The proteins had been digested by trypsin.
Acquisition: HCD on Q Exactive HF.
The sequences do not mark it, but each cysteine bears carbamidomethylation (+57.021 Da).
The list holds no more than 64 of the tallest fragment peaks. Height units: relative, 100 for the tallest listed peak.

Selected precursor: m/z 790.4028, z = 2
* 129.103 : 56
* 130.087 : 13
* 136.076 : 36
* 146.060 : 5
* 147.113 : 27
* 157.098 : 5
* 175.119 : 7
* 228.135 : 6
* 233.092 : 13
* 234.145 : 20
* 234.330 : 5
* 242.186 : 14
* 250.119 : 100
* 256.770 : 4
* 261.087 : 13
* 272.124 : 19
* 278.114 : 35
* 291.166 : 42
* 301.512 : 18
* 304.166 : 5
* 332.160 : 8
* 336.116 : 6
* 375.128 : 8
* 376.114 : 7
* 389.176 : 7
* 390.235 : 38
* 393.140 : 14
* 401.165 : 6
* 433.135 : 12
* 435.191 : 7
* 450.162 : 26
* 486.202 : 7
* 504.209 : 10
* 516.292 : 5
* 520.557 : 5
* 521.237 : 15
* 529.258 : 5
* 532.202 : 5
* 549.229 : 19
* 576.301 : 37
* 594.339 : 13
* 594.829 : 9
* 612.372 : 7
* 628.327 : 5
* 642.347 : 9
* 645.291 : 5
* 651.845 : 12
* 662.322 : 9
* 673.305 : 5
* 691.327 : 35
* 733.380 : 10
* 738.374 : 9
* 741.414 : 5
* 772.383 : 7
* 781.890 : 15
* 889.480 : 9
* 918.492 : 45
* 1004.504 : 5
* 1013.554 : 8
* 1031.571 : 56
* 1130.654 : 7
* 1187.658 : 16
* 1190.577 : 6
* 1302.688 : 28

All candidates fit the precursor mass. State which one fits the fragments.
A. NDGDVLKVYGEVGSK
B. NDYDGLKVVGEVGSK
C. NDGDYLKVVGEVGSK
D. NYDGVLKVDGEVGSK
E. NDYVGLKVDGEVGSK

Selected: D, NYDGVLKVDGEVGSK.

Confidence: 0.99
Peak labels: 250.12 [a2] | 1031.57 [y10] | 129.10 [y1-H2O] | 918.49 [y9] | 291.17 [y3] | 390.24 [y4] | 576.30 [y6] | 136.08 [imm. Y] | 278.11 [b2] | 691.33 [y7] | 1302.69 [y13] | 147.11 [y1] | 450.16 [b4] | 234.15 [y2] | 549.23 [b5] | 272.12 [int. DGV] | 1187.66 [y12] | 521.24 [a5] | 781.89 [precursor-NH3++] | 393.14 [b3] | 242.19 [int. LK] | 261.09 [b2-NH3] | 130.09 [y1-NH3] | 594.34 [y12++] | 651.85 [y13++] | 433.14 [b4-NH3] | 733.38 [y14++] | 889.48 [b8] | 662.32 [b6] | 1013.55 [y10-H2O] | 375.13 [b3-H2O] | 772.38 [y8-H2O] | 1130.65 [y11] | 376.11 [b3-NH3] | 435.19 [int. YDGV] | 1190.58 [b11] | 336.12 [int. YDG] | 401.17 [int. VDGE] | 673.31 [y7-H2O] | 157.10 [int. GV] | 516.29 [y10++] | 532.20 [b5-NH3] | 645.29 [b6-NH3] | 1004.50 [b9]